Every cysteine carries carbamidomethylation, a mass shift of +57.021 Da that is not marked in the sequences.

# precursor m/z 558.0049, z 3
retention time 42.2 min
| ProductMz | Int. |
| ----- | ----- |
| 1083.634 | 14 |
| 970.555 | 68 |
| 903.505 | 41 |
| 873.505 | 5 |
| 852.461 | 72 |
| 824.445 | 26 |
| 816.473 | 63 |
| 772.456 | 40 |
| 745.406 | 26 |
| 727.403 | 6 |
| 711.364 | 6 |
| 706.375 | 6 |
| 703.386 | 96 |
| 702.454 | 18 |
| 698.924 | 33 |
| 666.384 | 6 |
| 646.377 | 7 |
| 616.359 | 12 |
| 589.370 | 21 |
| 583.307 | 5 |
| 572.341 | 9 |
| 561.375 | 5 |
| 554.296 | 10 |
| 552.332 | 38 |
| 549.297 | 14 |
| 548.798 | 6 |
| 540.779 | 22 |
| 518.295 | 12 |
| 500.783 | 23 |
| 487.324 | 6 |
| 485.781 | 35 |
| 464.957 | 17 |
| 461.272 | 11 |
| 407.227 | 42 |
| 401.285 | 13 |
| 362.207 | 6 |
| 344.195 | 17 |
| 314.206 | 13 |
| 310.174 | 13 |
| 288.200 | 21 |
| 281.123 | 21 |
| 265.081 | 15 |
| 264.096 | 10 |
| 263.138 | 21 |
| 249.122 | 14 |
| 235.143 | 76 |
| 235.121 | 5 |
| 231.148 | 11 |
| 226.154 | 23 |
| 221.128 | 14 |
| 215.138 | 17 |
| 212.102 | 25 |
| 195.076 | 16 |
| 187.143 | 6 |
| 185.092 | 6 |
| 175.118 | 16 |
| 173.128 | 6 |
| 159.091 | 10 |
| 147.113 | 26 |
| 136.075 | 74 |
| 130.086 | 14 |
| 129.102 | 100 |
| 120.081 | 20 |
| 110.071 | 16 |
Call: KFTLVLPKEEVQLK
Confidence in the match: 99%
Mods: none | Chemical formula: C79H134N18O21 | Calculated monoisotopic mass: 1670.9971 Da | Error: -2.5 ppm | Explained intensity: 38% | Backbone bonds with an ion: 9 of 13 | Measured neutral mass: 1670.993 Da
Ions assigned:
129.102  y1-H2O
970.555  y8
772.456  y13++
552.332  precursor-NH3+++
485.781  y8++
698.924  y12++
147.113  y1
745.406  y6
589.370  b5
120.081  imm F
702.454  b6
344.195  int(FTL-H2O)
1083.634  y9
130.086  y1-NH3
314.206  int(TLV)
616.359  y5
461.272  int(FTLV)
572.341  b5-NH3
362.207  int(FTL)
487.324  y4
711.364  int(PKEEVQ)
727.403  y6-H2O
873.505  y7
583.307  int(PKEEV)
561.375  a5
Looks chimeric with: NPSLGNMILR, 2+, precursor 557.80. Ions: y1 175.118, b2 212.102, y3 401.285, y6 703.386, y7 816.473, y8 903.505

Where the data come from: The sample originates from Homo sapiens. Fragmentation = HCD.